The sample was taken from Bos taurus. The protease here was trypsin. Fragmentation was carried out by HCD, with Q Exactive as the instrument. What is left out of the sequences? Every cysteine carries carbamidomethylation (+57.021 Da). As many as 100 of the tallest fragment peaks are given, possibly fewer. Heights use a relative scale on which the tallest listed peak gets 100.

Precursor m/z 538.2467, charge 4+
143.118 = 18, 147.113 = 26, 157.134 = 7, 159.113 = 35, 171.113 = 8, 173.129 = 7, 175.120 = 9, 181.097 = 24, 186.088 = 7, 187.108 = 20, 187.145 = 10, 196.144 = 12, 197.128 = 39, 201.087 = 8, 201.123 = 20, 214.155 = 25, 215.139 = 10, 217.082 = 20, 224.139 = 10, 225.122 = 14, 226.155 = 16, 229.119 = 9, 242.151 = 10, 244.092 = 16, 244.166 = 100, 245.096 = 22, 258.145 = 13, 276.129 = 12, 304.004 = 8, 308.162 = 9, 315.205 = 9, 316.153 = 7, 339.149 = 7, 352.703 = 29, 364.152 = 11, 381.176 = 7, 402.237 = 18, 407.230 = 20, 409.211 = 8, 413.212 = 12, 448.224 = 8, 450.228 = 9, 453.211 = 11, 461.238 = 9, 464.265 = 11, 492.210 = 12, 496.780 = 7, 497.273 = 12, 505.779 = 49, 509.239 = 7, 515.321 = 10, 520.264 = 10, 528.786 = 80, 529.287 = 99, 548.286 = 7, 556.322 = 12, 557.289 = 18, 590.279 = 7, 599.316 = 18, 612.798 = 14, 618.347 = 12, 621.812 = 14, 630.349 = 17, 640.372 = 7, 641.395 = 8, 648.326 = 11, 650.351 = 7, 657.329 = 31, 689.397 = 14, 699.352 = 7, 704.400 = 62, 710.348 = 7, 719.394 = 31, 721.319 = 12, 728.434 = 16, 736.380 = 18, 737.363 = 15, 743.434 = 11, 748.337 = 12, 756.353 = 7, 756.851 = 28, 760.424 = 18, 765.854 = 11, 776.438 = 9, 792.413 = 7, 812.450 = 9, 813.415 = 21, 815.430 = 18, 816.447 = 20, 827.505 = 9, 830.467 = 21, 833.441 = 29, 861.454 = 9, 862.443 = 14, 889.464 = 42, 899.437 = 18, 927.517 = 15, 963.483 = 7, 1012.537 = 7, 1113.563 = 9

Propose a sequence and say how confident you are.
TDFQQGCAETLYHSVHEK, confident, 99%

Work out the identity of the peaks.
y1 (147.113); b2 (217.082); y2-H2O (258.145); b3 (364.152); y3 (413.212); y7++ (450.228); b4 (492.210); y9-H2O++ (548.286); y9++ (557.289); y5 (599.316); y10-H2O++ (612.798); y10++ (621.812); y11-H2O++ (648.326); y11++ (657.329); y6 (736.380); y13-H2O++ (756.851); y13++ (765.854); y7 (899.437); y8 (1012.537); y9 (1113.563)

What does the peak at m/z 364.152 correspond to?
mz=364.152; ion=b3; description=the first 3 residues (TDF), charge 1+

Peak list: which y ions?
y1, y3, y5, y6, y7, y8, y9, y10, y11 and y13.

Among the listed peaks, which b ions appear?
b2, b3 and b4.

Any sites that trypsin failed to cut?
No missed sites.